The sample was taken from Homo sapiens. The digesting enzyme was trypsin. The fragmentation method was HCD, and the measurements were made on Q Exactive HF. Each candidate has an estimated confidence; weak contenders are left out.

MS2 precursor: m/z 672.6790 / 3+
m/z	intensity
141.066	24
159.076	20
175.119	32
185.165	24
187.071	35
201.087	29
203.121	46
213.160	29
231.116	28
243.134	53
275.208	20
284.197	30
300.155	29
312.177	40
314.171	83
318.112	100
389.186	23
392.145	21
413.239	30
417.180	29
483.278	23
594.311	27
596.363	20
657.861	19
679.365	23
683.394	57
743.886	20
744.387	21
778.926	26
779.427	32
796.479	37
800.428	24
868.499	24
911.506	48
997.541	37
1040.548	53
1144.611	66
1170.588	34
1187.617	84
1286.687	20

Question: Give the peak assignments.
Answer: 175.119 = y1 +R | 312.177 = y2 +H | 483.278 = y3 +K[Carbamyl] | 596.363 = y4 +L | 683.394 = y5 +S | 796.479 = y6 +L | 911.506 = y7 +D | 1040.548 = y8 +E | 1187.617 = y9 +F | 594.311 = y9++ | 1286.687 = y10 +V | 679.365 = y11++ +A | 743.886 = y12++ +E | 800.428 = y13++ +I | 187.071 = b2 +AD | 318.112 = b3 +M | 417.180 = b4 +V | 1170.588 = y9-NH3 | 159.076 = a2 | 389.186 = a4 | 185.165 = VI-CO internal | 201.087 = EA internal | 203.121 = MV-CO internal | 213.160 = VI internal | 231.116 = MV internal | 243.134 = IE internal | 300.155 = EAV internal | 314.171 = IEA internal | 392.145 = FED internal | 413.239 = VIEA internal | 744.387 = y12++ 13C

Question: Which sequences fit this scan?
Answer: ADMVIEAVFEDLSLK[Carbamyl]HR 0.90